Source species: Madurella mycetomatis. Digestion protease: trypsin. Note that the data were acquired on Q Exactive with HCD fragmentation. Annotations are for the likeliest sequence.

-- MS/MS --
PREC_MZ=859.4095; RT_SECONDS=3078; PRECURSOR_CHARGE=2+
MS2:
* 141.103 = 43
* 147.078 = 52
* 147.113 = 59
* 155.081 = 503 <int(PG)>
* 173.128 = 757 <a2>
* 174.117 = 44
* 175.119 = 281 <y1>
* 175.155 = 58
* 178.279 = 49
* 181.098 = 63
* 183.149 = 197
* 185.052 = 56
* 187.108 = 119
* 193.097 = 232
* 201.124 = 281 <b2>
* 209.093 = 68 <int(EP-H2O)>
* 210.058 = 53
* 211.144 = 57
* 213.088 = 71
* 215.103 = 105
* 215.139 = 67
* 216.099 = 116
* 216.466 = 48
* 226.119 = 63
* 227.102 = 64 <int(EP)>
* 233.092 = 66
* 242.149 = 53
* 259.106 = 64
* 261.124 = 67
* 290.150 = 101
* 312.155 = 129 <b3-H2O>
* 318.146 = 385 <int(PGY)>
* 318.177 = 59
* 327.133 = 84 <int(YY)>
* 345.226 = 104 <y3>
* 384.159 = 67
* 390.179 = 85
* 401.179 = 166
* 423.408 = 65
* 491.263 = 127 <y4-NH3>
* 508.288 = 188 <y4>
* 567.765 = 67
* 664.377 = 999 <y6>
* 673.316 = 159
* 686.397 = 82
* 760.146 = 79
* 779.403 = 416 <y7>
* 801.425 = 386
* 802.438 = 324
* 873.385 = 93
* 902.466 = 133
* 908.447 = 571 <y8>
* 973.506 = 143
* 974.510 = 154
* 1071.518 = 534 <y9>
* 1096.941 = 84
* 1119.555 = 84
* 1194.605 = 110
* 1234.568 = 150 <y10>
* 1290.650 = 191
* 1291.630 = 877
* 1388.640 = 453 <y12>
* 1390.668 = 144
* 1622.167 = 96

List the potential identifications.
SIEPGYYEDGVYGIR, probability 99%

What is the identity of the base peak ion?
m/z 664.377 = y6; the last 6 residues (GVYGIR), charge 1+.

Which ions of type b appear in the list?
b2.